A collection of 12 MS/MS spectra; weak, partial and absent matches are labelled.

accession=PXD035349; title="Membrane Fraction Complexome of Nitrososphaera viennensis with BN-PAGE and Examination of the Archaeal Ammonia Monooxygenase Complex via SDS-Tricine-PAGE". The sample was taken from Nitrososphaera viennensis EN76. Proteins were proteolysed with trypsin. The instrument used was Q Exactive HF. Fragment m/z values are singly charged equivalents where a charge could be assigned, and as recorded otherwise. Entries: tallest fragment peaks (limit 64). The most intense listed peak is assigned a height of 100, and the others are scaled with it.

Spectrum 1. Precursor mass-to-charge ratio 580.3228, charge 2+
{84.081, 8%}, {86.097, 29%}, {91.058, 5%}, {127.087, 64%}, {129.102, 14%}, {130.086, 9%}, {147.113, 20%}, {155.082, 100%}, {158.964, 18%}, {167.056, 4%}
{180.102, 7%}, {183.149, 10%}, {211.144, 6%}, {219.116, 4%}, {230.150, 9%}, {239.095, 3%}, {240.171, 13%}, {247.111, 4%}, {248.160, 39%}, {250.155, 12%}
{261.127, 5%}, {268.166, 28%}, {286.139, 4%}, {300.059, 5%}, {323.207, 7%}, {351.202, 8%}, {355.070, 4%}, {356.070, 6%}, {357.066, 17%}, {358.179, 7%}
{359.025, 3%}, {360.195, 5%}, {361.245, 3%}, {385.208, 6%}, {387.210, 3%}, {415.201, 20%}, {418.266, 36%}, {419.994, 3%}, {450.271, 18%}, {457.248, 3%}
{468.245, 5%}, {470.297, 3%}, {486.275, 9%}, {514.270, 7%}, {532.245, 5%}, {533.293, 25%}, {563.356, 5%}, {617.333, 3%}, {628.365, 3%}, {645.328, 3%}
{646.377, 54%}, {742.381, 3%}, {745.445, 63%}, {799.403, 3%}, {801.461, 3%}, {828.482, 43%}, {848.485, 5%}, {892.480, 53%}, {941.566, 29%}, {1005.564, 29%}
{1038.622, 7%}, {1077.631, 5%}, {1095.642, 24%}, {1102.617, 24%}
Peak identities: 147.113 y(1)+, 248.160 y(2)+, 361.245 y(3)+, 418.266 y(4)+, 533.293 y(5)+, 646.377 y(6)+, 745.445 y(7)+, 892.480 y(8)+, 1005.564 y(9)+, 1102.617 y(10)+, 155.082 b(2)+, 268.166 b(3)+, 415.201 b(4)+, 514.270 b(5)+, 742.381 b(7)+, 799.403 b(8)+, 129.102 y(1)-H2O+, 130.086 y(1)-NH3+, 230.150 y(2)-H2O+, 628.365 y(6)-H2O+, 828.482 y(8)-CH4SO+, 941.566 y(9)-CH4SO+, 1038.622 y(10)-CH4SO+, 250.155 b(3)-H2O+, 351.202 b(4)-CH4SO+, 450.271 b(5)-CH4SO+, 563.356 b(6)-CH4SO+, 848.485 b(9)-CH4SO+, 127.087 a(2)+, 240.171 a(3)+, 486.275 a(5)+, 183.149 PL-CO internal, 211.144 PL internal, 219.116 M[Oxidation]V-CO internal, 247.111 M[Oxidation]V internal, 261.127 LM[Oxidation] internal, 286.139 IDG internal, 358.179 PLM[Oxidation] internal, 360.195 LM[Oxidation]V internal, 385.208 VIDG internal, 457.248 PLM[Oxidation]V internal, 84.081 Imm-K-NH3, 86.097 Imm-L/I
What it could be:
- GPLM[Oxidation]VIDGITK, very strong, 99%
PTMs: oxidation on M4
Protein: A-type ATP synthase subunit B (atpB, A0A060HSU8)
Residues: 18-28

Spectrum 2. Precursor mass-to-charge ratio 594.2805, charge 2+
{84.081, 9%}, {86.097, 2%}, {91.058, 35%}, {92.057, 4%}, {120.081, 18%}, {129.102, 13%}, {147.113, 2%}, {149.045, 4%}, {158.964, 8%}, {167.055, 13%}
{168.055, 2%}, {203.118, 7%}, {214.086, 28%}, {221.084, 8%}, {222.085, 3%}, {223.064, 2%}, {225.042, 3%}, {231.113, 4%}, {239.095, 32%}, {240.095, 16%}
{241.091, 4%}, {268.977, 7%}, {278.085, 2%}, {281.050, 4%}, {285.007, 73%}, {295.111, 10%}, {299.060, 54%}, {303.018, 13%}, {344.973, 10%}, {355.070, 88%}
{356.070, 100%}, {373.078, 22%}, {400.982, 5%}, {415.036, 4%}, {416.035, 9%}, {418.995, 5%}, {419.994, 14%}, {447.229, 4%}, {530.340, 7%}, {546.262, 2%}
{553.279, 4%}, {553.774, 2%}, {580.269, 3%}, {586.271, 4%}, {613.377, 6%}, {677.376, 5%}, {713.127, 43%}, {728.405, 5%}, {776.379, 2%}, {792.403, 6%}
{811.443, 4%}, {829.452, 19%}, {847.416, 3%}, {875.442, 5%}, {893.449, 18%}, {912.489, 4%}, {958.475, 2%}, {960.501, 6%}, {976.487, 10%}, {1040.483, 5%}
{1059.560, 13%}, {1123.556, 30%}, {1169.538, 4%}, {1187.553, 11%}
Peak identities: 147.113 y(1)+, 530.340 y(5)+, 677.376 y(6)+, 792.403 y(7)+, 893.449 y(8)+, 447.229 y(8)++, 1040.483 y(9)+, 295.111 b(2)+, 129.102 y(1)-H2O+, 613.377 y(6)-CH4SO+, 728.405 y(7)-CH4SO+, 829.452 y(8)-CH4SO+, 875.442 y(8)-H2O+, 976.487 y(9)-CH4SO+, 231.113 b(2)-CH4SO+, 1187.553 parent+, 84.081 Imm-K-NH3, 86.097 Imm-L/I, 120.081 Imm-F
What it could be:
- FM[Oxidation]TDM[Oxidation]GGLRK, strong, 90%
PTMs: oxidation on M2 and oxidation on M5
Protein: NADH-quinone oxidoreductase subunit L (nuoL, A0A060HJE3)
Residues: 404-413

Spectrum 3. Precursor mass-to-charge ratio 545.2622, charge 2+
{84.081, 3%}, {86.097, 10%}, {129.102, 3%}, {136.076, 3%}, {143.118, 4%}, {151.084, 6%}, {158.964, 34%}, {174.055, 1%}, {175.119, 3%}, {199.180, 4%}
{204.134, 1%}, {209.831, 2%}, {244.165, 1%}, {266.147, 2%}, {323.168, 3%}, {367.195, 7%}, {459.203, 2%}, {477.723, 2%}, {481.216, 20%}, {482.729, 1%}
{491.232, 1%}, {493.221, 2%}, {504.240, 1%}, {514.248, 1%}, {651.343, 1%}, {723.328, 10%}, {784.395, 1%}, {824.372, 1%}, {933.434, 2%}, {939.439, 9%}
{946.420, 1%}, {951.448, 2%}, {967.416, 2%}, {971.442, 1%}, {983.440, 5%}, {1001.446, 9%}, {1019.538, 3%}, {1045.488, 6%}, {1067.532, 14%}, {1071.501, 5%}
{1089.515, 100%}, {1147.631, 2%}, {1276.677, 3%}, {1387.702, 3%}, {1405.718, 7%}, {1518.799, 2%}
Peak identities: none
What it could be: no peptide assigned

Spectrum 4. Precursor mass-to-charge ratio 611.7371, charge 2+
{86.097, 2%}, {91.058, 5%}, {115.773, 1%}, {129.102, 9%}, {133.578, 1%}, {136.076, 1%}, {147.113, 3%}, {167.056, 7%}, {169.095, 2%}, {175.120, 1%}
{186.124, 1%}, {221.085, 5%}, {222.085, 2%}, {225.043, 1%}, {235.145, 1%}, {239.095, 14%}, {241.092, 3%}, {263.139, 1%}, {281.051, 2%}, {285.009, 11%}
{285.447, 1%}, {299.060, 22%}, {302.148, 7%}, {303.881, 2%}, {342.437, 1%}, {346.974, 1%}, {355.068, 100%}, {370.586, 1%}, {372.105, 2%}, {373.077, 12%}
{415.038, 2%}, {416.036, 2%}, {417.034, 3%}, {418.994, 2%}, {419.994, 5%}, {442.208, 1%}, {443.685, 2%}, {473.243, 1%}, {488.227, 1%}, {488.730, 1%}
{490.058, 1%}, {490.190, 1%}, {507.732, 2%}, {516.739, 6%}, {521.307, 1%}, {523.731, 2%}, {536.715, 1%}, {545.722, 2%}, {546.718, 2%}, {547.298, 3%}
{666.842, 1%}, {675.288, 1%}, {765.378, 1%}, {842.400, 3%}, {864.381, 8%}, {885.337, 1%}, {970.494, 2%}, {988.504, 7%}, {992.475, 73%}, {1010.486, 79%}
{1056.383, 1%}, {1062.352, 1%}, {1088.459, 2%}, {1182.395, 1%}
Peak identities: none
What it could be: unassigned

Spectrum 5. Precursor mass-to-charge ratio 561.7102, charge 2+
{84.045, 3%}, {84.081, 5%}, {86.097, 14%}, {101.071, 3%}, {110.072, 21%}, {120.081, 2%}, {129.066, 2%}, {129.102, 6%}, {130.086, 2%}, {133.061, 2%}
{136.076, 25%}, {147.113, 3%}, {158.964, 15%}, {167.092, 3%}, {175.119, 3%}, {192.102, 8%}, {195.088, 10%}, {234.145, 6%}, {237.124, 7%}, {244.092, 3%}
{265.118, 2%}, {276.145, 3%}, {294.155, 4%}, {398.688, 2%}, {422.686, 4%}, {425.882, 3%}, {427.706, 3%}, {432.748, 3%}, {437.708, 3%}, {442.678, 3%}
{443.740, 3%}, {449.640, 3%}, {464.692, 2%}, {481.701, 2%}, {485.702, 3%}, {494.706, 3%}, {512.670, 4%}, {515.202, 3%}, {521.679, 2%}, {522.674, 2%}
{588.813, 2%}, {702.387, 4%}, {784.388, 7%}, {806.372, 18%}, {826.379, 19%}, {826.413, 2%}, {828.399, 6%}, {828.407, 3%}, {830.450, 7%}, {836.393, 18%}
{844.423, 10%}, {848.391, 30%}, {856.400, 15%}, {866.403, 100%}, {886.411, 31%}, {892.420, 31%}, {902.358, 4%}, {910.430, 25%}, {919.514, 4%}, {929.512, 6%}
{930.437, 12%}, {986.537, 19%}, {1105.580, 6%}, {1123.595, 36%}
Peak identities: none
What it could be: unassigned

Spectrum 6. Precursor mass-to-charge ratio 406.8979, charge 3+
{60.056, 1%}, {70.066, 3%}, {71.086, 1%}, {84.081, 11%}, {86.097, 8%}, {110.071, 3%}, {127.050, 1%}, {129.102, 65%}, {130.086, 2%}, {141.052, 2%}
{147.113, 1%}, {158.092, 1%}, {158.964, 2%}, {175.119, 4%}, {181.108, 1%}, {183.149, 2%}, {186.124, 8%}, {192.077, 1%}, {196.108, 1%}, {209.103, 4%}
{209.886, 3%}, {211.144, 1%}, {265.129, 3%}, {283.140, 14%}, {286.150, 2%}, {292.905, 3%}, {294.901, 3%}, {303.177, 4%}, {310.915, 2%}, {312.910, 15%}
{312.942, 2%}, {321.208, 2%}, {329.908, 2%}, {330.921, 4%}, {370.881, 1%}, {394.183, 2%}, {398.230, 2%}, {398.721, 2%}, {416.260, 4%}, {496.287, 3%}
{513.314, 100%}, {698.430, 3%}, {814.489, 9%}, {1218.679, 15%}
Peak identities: none
What it could be: not identified

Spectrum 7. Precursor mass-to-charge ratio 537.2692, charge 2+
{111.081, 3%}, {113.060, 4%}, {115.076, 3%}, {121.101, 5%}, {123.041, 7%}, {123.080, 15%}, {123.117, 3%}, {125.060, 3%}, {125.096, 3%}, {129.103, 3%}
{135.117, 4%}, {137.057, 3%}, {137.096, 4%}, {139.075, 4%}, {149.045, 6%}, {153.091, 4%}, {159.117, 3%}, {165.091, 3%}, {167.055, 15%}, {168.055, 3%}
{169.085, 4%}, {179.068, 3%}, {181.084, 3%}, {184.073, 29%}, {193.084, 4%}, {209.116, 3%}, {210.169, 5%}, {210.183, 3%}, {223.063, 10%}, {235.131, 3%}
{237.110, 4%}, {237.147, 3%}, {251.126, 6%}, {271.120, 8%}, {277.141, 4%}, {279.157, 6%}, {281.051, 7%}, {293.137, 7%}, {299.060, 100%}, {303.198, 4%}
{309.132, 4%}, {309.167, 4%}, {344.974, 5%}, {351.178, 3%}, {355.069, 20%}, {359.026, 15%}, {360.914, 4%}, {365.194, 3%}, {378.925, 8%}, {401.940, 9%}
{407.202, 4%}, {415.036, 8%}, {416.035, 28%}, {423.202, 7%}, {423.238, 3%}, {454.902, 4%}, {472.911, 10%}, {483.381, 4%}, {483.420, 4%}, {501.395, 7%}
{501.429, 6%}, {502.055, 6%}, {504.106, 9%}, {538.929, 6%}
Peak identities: none
What it could be: no peptide assigned

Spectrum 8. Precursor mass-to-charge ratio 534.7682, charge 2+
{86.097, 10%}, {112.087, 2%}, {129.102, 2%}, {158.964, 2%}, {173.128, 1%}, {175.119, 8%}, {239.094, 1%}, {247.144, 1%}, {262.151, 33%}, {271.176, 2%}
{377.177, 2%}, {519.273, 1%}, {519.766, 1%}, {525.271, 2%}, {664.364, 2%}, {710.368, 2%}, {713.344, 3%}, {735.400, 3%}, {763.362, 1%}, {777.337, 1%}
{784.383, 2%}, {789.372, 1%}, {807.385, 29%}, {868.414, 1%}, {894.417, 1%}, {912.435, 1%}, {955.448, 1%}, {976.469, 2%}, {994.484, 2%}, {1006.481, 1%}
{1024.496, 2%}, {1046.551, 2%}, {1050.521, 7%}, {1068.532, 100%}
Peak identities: none
What it could be: none found

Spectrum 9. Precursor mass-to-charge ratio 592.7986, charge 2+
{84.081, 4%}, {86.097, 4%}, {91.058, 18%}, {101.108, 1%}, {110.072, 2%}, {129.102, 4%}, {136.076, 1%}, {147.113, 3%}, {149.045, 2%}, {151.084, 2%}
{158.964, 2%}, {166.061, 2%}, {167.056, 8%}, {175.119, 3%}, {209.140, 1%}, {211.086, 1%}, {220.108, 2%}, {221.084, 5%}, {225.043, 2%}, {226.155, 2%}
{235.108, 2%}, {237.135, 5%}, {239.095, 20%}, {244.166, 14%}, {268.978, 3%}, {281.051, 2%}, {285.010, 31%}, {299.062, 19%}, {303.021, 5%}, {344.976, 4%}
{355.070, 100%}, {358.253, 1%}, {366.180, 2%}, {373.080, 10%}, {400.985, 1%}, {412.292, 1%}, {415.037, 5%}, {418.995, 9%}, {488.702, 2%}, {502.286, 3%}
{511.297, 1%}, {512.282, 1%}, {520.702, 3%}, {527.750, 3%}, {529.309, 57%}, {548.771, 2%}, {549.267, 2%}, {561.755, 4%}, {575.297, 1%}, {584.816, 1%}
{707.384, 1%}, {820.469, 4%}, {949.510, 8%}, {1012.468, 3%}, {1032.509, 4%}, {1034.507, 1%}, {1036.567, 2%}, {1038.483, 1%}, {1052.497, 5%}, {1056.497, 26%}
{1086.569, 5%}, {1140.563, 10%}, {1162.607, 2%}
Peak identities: none
What it could be: none found

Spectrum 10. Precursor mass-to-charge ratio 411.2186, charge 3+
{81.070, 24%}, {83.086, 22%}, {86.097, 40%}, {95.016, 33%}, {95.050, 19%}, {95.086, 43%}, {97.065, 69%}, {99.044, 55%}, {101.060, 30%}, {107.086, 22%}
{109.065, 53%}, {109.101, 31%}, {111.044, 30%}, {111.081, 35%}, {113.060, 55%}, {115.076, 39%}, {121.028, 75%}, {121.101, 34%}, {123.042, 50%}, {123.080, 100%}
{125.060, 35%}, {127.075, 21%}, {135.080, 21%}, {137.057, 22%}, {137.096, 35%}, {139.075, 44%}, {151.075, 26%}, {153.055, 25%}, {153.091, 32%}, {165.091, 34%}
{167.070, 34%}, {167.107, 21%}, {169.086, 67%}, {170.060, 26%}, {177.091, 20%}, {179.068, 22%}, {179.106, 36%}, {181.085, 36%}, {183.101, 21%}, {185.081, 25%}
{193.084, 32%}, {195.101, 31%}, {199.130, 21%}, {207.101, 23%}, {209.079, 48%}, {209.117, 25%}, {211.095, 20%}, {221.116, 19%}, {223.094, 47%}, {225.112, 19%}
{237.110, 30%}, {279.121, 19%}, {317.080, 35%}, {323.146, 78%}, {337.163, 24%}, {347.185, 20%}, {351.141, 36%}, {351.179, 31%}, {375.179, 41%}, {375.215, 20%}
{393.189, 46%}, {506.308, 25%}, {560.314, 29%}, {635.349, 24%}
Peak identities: none
What it could be: none found

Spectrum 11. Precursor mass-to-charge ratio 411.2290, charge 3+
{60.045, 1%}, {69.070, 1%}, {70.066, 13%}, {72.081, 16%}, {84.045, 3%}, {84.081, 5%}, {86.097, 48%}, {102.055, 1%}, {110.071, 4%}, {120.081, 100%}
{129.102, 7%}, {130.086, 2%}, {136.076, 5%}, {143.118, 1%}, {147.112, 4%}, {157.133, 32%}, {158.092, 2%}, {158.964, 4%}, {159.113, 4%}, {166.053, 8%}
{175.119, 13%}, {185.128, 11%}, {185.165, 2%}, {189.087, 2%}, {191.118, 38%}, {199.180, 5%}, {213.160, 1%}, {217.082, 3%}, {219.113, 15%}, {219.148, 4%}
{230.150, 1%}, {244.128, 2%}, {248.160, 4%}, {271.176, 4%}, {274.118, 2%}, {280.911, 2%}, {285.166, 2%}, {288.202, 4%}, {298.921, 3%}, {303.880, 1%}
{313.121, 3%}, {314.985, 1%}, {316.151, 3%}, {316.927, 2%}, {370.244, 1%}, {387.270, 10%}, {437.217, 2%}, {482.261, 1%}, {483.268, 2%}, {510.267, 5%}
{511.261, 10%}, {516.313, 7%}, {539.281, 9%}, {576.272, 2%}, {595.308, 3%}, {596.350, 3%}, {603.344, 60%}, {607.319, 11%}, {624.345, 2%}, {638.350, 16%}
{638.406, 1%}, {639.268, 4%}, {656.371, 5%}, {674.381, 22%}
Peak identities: none
What it could be: no reliable match

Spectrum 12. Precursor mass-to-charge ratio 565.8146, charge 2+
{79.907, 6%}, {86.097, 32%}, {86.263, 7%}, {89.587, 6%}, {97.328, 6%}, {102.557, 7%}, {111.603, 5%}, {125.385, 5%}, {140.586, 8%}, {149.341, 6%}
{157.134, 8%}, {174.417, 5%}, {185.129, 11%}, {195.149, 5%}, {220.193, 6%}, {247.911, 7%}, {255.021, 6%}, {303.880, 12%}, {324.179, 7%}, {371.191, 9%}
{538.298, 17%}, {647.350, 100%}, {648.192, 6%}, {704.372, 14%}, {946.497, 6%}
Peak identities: none
What it could be: no confident match